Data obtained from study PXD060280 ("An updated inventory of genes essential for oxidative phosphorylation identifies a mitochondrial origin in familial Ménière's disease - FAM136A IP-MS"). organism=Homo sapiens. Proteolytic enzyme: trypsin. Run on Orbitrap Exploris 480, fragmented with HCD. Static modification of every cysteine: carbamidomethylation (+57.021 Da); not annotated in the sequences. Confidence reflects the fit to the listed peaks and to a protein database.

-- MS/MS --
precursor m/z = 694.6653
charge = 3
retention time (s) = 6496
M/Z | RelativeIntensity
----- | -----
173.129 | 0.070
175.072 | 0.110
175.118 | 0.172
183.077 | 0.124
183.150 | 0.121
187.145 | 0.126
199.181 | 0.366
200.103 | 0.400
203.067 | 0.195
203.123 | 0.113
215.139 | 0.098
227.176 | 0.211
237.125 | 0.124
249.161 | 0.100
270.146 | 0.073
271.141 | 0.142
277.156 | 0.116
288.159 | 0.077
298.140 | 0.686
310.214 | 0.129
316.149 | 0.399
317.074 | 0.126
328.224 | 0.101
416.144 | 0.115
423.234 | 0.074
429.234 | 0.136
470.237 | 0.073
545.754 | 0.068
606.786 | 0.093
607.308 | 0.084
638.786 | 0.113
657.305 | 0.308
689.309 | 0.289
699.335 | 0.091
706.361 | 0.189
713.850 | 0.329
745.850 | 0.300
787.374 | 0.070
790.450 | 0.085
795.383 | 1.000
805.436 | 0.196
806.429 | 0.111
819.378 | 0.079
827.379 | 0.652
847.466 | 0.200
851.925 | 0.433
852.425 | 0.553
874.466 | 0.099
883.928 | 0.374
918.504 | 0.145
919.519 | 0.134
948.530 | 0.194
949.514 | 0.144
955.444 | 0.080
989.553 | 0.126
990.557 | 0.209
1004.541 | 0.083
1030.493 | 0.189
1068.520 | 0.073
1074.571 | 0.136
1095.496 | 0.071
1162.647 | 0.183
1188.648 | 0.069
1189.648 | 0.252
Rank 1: DSIIYLTADSPNVM[Oxidation]TTFR with a sodium ion in place of a proton (+21.982 Da); the site is not settled
Certainty: fairly confident, 90%
Not ruled out: none found
Protein match: tRNA methyltransferase 10 homolog C (TRMT10C, Q7L0Y3) | Residues: 285-302 | Neutral mass: 2080.974 Da
Interpreted peaks: 795.383 y14-CH4SO++, 298.140 b3-H2O+, 827.379 y14++, 852.425 y15-CH4SO++ isotope, 851.925 y15-CH4SO++, 316.149 b3+, 883.928 y15++, 713.850 y13-CH4SO++, 657.305 y12-CH4SO++, 745.850 y13++, 689.309 y12++, 203.067 b2+, 175.118 y1+, 429.234 b4+, 638.786 y11++, 806.429 b7+, 175.072 a2+, 606.786 y11-CH4SO++, 288.159 a3+, 423.234 y3+, 1068.520 y9+